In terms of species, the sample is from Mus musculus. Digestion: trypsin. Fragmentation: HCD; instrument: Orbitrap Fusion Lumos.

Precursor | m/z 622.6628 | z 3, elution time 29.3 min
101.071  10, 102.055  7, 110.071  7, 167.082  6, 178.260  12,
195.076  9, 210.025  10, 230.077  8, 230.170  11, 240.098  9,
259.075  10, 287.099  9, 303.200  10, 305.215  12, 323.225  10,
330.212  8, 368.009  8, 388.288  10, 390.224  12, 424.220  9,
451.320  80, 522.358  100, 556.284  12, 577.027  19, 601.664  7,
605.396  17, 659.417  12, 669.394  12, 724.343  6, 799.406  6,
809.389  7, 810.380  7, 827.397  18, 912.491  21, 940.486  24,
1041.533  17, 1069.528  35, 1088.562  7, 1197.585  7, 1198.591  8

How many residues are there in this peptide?
14 amino acid residues.

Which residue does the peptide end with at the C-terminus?
Lysine (K).

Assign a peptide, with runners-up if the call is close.
1) DNGIRPSSLEQM[Oxidation]AK[TMTpro]	firm

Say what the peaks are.
101.071 [Imm-Q], 102.055 [Imm-E], 230.077 [b2], 287.099 [b3], 305.215 [intact tag], 451.320 [y1], 522.358 [y2], 556.284 [b5], 605.396 [y3-CH4SO], 669.394 [y3], 799.406 [a8], 809.389 [b8-H2O], 810.380 [b8-NH3], 827.397 [b8], 912.491 [a9], 940.486 [b9], 1041.533 [a10], 1069.528 [b10], 1197.585 [b11], 1198.591 [b11 M+1]